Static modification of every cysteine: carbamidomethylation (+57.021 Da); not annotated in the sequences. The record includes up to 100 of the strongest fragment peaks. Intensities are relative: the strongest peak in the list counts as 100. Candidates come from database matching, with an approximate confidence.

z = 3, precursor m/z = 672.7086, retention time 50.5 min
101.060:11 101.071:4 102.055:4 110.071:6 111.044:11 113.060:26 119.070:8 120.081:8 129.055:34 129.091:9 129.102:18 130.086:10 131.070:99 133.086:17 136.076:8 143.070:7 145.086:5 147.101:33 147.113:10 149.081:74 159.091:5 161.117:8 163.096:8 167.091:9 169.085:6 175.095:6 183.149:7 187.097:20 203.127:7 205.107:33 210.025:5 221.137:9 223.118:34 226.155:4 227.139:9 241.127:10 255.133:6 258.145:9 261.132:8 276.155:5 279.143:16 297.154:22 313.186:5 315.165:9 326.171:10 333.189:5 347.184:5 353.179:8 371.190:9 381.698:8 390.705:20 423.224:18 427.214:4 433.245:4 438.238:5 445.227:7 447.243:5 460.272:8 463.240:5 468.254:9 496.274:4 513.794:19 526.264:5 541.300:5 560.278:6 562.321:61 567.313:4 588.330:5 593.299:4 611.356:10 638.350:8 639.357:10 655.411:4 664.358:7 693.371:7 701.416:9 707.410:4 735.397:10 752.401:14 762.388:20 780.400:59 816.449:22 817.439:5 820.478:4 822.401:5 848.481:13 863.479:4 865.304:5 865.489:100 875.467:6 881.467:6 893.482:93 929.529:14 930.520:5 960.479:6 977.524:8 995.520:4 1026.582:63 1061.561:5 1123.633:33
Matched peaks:
  147.11 y1
  276.16 y2
  460.27 y4
  588.33 y5
  701.42 y6
  816.45 y7
  929.53 y8
  1026.58 y9
  513.79 y9++
  1123.63 y10
  562.32 y10++
  255.13 b2
  468.25 b4
  693.37 b7
  347.18 b7++
  780.40 b8
  390.71 b8++
  893.48 b9
  447.24 b9++
  129.10 y1-H2O
  130.09 y1-NH3
  258.15 y2-H2O
  762.39 b8-H2O
  381.70 b8-H2O++
  875.47 b9-H2O
  438.24 b9-H2O++
  227.14 a2
  752.40 a8
  865.49 a9
  313.19 internal LQA
  326.17 internal PLD
  423.22 internal PPLD
  567.31 internal PLDLQ
  638.35 internal PLDLQA
  101.07 immonium Q
  102.06 immonium E
Match: (+26.02)-VEGRPGASLPPLDLQALEK
Probability: 85%
Other contenders: anything else, 15%
Modified residues: an acetaldehyde adduct on the N-terminus; Calculated monoisotopic mass: 2015.1051 Da; Precursor error: -0.6 ppm; Intensity explained: 48%

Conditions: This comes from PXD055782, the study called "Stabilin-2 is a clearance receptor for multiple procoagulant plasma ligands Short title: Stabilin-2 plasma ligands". The sample originates from Homo sapiens. Sample conditions: material: cultured cells incubated with human plasma; treatment: human plasma and biotin (TurboID proximity labeling); extract: streptavidin pull-down of biotinylated proteins. Enzyme used for proteolysis: trypsin. Spectra from Q Exactive, fragmentation method HCD.